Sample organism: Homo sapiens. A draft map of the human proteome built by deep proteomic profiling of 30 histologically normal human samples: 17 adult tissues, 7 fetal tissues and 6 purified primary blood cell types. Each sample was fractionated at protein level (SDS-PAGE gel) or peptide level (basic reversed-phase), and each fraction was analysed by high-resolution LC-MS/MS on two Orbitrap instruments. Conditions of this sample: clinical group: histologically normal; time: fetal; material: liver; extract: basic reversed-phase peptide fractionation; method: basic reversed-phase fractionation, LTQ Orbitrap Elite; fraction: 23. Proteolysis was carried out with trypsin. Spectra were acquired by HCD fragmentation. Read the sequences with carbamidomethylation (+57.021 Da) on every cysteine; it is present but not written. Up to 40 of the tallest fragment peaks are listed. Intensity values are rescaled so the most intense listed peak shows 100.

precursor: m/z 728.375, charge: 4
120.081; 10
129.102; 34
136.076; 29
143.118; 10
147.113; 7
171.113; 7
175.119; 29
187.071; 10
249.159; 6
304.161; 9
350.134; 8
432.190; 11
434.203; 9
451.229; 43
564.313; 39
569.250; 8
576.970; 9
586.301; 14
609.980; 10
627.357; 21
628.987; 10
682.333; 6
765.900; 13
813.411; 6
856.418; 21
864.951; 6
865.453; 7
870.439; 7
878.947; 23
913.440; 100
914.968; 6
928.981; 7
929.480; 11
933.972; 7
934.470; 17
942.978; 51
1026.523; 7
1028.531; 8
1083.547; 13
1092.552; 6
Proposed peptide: KMGDHLTNLHRLGGPEAGLGEYLFER 0.99
Modified residues: none | Molecular formula: C128H200N38O38S | Monoisotopic mass: 2909.4606 Da | Explained intensity: 81% | Cleavages seen: 14 of 25 | Protein: Ferritin light chain (FTL, P02792) | Location: 144-169 | Species: Homo sapiens | Precursor neutral mass: 2909.471 Da
Peak identities:
120.081	immonium F
136.076	immonium Y
143.118	int(LG-CO)
171.113	int(LG)
175.119	y1
187.071	int(GE)
304.161	y2
350.134	int(GEY)
432.190	b4
434.203	y3-NH3
451.229	y3
564.313	y4
569.250	b5
586.301	b16+++
609.980	b17+++
628.987	b18+++
682.333	b6
765.900	b14++
856.418	y6
870.439	b16-NH3++
878.947	b16++
913.440	y7
933.972	b18-H2O++
934.470	b18-NH3++
942.978	b18++
1026.523	y8
1083.547	y9
1092.552	b21++